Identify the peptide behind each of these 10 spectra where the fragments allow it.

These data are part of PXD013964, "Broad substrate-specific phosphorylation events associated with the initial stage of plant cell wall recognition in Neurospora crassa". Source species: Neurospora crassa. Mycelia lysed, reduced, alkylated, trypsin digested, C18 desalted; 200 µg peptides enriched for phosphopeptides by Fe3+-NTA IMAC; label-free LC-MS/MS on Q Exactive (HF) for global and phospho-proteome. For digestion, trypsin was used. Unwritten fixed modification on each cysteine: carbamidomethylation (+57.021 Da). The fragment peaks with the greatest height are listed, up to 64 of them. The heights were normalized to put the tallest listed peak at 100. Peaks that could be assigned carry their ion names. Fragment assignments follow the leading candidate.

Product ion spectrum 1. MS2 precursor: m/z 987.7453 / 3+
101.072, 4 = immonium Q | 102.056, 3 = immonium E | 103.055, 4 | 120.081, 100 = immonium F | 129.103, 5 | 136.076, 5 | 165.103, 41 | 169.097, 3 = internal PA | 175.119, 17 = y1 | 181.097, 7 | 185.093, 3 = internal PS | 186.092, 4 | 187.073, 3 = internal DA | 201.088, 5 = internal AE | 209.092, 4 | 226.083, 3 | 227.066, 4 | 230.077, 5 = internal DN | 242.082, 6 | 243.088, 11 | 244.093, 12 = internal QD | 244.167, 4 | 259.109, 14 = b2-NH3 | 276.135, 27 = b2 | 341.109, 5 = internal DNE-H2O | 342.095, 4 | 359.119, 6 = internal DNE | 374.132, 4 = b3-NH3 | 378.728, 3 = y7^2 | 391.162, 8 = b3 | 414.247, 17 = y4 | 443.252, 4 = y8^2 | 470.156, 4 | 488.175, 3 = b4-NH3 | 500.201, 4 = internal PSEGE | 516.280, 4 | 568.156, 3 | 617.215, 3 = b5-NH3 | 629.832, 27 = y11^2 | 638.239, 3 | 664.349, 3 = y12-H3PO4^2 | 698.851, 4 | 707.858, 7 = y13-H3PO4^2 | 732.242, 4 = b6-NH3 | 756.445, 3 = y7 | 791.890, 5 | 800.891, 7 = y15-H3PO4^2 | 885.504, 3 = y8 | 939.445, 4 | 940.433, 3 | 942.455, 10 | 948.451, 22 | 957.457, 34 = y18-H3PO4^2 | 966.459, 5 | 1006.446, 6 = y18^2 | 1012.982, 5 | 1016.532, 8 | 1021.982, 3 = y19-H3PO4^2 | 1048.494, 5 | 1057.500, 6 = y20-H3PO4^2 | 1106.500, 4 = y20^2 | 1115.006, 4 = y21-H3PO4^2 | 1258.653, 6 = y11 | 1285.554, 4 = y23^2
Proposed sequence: FQDNEDAEPSEGESS[+79.9663]PFEEVSRPAAR with an M+1 precursor (high, 95%)
Elemental formula: C120H179N34O52P; Explained intensity: 67%; Protein match: Coronin (crn, Q7RXM4); Residues whose order the peaks leave open: F1-Q2, N4-D6, A7-E8, P9-S15, P16-E18, V20-R22, P23-A25

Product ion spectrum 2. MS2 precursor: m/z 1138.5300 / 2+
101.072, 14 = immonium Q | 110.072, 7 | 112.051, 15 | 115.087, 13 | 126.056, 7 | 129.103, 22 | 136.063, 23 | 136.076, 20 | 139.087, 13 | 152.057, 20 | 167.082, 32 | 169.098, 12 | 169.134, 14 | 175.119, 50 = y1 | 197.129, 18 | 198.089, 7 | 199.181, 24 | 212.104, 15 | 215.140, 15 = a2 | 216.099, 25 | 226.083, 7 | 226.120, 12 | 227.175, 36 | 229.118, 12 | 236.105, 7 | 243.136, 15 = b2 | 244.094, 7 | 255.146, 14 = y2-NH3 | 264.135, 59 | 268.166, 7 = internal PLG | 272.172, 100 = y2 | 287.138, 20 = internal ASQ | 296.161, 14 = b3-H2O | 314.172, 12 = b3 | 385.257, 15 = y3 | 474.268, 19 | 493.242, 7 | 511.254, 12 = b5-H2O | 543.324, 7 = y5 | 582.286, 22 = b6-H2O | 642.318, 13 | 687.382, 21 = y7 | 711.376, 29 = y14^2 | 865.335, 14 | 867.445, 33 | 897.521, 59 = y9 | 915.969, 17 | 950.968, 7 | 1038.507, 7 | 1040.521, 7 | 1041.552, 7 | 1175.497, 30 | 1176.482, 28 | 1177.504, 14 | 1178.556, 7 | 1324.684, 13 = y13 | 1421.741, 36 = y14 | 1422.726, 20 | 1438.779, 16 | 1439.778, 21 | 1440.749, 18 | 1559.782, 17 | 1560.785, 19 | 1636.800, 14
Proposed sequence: ELASQASS[+79.9663]PPDNTPLGSSALPR with an M+1 precursor (low, 60%); or ELASQAS[+79.9663]SPPDNTPLGSSALPR with an M+1 precursor (very low, 25%)
The peaks do not settle the modification site.
Protein match: LPXTG-motif cell wall anchor domain-containing protein (NCU06253, Q7SB60)

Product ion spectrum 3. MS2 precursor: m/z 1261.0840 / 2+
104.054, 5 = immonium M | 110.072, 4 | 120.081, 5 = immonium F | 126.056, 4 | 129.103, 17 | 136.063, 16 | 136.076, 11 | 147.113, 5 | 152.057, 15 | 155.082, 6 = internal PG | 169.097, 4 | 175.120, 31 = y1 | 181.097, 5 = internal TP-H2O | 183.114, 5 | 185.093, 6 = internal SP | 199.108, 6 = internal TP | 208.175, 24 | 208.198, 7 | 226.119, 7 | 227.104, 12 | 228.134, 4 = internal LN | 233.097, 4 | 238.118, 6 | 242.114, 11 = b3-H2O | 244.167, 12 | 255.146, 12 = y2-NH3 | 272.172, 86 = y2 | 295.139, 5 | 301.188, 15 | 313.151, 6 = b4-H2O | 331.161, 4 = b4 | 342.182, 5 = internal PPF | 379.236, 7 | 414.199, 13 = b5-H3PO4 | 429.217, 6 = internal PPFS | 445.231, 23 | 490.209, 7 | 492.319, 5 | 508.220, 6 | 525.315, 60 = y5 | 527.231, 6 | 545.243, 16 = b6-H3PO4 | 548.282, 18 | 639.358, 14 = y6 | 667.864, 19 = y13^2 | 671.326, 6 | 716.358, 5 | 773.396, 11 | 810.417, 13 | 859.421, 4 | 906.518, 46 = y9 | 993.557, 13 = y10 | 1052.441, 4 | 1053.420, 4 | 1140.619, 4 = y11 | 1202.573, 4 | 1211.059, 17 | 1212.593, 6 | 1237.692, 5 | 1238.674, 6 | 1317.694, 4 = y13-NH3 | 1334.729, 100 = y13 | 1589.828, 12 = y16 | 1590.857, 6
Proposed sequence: TSAAT[+79.9663]MSSNPGTPPFSPGLNPGVPR with an M+1 precursor (very low, 35%); or TSAATMSS[+79.9663]NPGTPPFSPGLNPGVPR with an M+1 precursor (very low, 30%); or TSAATMS[+79.9663]SNPGTPPFSPGLNPGVPR with an M+1 precursor (very low, 25%)
The peaks do not settle the modification site.
Protein match: DUF1688-domain-containing protein (NCU01240, V5IMX0)

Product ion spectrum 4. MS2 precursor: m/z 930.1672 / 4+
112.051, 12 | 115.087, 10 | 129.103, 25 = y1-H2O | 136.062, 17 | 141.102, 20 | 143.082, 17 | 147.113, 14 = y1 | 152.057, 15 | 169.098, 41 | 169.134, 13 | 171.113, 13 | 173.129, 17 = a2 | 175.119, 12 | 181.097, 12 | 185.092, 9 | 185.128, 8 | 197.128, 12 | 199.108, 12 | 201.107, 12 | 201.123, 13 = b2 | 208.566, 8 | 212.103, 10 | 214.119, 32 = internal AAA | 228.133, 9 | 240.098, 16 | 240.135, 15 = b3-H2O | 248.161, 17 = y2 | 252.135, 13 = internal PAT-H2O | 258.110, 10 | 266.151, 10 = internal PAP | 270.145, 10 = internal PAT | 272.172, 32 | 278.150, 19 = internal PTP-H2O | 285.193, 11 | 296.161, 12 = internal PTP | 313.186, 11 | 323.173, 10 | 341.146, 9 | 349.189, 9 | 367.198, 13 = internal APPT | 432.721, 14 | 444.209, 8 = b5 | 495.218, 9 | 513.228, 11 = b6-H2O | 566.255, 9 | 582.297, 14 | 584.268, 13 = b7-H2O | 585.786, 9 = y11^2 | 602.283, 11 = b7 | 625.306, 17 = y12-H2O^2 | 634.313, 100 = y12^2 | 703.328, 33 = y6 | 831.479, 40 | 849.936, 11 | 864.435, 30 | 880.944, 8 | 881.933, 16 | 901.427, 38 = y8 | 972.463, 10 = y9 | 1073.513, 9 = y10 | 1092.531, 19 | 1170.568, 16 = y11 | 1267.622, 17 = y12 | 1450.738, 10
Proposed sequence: SLGDASAPATS[+79.9663]PTPDSGS[+79.9663]PVIAAAPAPPTAPTPNDETK with an M+1 precursor (very low, 30%); or SLGDASAPATS[+79.9663]PT[+79.9663]PDSGSPVIAAAPAPPTAPTPNDETK with an M+1 precursor (very low, 20%); or SLGDASAPATSPT[+79.9663]PDSGS[+79.9663]PVIAAAPAPPTAPTPNDETK with an M+1 precursor (very low, 10%); or SLGDASAPAT[+79.9663]S[+79.9663]PTPDSGSPVIAAAPAPPTAPTPNDETK with an M+1 precursor (very low, 5%)
The peaks do not settle the modification site.

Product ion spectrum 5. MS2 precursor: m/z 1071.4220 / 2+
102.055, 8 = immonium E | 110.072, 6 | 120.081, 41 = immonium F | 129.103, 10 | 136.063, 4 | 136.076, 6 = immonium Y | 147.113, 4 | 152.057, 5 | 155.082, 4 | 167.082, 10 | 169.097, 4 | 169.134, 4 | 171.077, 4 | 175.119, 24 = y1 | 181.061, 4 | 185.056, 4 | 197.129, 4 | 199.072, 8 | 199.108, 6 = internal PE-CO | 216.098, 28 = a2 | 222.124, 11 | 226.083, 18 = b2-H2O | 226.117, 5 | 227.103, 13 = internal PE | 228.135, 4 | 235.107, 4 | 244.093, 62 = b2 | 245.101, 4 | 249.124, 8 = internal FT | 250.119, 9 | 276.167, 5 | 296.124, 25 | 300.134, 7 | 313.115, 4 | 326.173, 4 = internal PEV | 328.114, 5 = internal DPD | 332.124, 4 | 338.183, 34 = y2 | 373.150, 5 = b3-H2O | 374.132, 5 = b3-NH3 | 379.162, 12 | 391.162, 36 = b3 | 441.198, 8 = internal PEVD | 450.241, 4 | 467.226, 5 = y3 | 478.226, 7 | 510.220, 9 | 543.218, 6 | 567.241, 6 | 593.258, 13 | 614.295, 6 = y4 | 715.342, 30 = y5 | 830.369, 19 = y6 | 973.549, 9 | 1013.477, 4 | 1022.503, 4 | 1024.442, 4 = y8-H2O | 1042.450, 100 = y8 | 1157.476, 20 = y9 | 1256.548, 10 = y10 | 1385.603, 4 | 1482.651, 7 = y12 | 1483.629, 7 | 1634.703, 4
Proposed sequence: NEFTS[+79.9663]PEVDPDDTFEYR with an M+1 precursor (moderate, 80%); or NEFT[+79.9663]SPEVDPDDTFEYR with an M+1 precursor (very low, 20%)
The peaks do not settle the modification site.
Protein match: Peptidase S59 domain-containing protein (NCU04784, Q7S6Q1)

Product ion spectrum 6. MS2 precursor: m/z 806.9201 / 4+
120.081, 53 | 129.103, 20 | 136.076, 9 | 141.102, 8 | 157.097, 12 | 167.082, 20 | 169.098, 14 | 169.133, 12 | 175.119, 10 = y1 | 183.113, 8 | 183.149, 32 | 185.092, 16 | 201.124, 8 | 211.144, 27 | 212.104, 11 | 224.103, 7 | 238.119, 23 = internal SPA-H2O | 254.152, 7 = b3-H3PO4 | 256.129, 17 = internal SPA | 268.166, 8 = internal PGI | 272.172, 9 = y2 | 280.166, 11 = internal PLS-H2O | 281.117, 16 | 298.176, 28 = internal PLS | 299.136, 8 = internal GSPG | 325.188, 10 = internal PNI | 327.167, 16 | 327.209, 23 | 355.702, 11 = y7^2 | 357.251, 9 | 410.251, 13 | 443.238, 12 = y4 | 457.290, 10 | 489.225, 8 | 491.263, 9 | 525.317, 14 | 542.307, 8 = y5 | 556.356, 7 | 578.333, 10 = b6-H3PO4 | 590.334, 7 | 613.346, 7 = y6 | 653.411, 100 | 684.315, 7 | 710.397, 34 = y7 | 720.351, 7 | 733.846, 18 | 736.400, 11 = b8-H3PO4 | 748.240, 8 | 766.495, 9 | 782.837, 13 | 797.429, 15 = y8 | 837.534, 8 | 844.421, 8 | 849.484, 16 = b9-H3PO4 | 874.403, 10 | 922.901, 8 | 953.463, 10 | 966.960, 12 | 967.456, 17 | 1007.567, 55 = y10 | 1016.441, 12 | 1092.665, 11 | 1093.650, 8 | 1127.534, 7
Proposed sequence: VAT[+79.9663]PNISALPLS[+79.9663]PGSPGIVTAIPLSPAVGNPR with an M+1 precursor (low, 40%); or VAT[+79.9663]PNISALPLSPGS[+79.9663]PGIVTAIPLSPAVGNPR with an M+1 precursor (very low, 30%); or VATPNIS[+79.9663]ALPLS[+79.9663]PGSPGIVTAIPLSPAVGNPR with an M+1 precursor (very low, 5%); or VATPNISALPLS[+79.9663]PGS[+79.9663]PGIVTAIPLSPAVGNPR with an M+1 precursor (very low, 5%)
The peaks do not settle the modification site.
Protein match: Uncharacterized protein (NCU07192, Q1K5V2)

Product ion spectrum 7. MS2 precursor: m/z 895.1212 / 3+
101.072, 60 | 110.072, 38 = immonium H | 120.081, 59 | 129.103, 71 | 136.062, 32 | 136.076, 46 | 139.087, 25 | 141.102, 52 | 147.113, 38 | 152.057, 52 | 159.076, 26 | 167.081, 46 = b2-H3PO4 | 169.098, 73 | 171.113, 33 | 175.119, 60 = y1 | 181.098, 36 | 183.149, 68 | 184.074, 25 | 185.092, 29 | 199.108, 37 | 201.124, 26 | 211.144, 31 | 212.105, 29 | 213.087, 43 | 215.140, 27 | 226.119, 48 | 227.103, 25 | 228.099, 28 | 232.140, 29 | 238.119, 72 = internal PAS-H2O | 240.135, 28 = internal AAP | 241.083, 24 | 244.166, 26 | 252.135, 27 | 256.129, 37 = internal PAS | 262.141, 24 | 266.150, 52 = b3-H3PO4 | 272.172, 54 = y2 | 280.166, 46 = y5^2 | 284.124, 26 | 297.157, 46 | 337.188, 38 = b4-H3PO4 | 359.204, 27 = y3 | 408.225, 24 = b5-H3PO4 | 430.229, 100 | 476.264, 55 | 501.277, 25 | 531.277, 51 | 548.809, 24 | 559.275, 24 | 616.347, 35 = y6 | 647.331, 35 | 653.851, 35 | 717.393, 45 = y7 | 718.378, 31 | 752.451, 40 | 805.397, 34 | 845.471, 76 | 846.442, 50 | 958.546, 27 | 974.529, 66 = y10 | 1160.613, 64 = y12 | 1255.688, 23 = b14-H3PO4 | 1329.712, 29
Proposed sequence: S[+79.9663]PVAALSHPASIAAPASVGSLTGSISPR with an M+2 precursor (high, 85%)
Elemental formula: C113H190N33O40P; Explained intensity: 29%; Protein match: Chromatin-remodeling ATPase INO80 (crf2-1, Q872I5); Residues whose order the peaks leave open: S1-A16, S17-V18, G19-L21, S24-I25

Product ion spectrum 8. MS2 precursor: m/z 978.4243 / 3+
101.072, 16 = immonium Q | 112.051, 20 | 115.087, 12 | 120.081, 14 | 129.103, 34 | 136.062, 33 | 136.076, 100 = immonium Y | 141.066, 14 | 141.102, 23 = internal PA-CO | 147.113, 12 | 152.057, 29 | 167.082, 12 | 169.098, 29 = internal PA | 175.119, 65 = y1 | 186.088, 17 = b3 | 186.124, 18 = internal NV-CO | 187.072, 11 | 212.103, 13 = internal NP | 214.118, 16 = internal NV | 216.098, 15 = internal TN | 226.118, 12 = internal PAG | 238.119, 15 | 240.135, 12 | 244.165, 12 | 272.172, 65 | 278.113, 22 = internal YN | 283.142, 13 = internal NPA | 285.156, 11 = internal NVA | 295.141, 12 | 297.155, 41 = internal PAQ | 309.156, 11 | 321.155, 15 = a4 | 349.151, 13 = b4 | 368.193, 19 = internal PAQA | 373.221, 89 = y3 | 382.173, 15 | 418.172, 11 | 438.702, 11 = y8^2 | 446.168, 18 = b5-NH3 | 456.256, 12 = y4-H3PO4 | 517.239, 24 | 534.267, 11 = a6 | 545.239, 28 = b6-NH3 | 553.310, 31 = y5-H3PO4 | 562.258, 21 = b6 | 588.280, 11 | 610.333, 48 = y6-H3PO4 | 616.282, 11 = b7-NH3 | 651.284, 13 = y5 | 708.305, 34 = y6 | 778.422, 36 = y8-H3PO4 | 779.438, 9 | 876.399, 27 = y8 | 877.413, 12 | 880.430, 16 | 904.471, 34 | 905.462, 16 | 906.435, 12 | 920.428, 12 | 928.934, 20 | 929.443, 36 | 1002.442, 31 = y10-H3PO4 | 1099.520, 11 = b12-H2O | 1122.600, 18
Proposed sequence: GGAYNVATTNPAQASSDNLGS[+79.9663]PAGPT[+79.9663]PTR with an M+1 precursor (moderate, 80%)

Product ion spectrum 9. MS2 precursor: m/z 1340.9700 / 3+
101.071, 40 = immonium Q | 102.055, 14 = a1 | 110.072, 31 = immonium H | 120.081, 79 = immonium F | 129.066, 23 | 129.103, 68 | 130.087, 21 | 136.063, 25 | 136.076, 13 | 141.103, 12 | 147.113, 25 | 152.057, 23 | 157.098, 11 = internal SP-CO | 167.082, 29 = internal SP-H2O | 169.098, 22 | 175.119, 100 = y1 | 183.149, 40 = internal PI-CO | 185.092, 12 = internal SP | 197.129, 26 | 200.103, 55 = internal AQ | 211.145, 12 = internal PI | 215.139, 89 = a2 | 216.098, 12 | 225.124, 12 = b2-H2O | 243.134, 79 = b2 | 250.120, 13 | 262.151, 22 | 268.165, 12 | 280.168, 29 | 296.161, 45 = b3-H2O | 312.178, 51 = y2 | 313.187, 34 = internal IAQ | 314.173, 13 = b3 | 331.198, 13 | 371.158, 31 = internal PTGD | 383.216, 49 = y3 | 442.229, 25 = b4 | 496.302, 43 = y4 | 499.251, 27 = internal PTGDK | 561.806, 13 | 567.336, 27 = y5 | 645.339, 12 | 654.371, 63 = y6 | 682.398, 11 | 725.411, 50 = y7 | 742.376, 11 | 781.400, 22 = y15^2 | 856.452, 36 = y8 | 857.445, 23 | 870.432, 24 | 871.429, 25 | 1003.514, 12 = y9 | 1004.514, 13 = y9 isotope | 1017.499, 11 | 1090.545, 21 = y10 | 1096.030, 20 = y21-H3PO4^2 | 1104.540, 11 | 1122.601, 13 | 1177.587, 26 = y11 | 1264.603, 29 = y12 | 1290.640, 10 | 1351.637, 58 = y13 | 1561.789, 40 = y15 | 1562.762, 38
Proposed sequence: EIAQPTGDKTAAQFSVSPSTFQS[+79.9663]PISSSSFMASALAHR with an M+1 precursor (low, 50%); or EIAQPTGDKTAAQFSVSPS[+79.9663]TFQSPISSSSFMASALAHR with an M+1 precursor (very low, 10%); or EIAQPTGDKTAAQFSVS[+79.9663]PSTFQSPISSSSFMASALAHR with an M+1 precursor (very low, 5%); or EIAQPTGDKTAAQFSVSPST[+79.9663]FQSPISSSSFMASALAHR with an M+1 precursor (very low, 5%)
The peaks do not settle the modification site.

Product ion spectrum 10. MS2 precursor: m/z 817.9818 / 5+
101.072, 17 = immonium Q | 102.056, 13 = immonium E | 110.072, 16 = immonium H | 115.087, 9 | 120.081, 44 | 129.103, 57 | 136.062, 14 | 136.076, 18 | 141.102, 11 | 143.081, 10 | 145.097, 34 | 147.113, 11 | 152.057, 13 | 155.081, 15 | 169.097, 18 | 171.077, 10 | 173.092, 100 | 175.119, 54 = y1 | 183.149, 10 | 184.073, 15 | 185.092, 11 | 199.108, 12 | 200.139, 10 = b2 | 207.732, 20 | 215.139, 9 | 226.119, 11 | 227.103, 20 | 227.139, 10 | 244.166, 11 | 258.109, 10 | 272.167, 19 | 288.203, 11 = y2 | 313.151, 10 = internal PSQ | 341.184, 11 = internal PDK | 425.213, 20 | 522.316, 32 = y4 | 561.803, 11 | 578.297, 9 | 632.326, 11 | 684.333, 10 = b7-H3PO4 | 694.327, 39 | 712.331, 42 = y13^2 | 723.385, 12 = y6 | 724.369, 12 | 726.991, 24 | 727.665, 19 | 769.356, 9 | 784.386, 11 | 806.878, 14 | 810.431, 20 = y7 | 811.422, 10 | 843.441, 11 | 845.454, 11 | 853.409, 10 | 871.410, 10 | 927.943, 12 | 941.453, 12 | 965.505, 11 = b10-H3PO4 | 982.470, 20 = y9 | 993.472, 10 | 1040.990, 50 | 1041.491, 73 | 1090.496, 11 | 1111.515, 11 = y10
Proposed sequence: AKQGTES[+79.9663]PALATSSTPDKPASLAAGNEPSQEGDSSNPHIR with an M+2 precursor (moderate, 70%); or AKQGT[+79.9663]ESPALATSSTPDKPASLAAGNEPSQEGDSSNPHIR with an M+2 precursor (very low, 15%)
The peaks do not settle the modification site.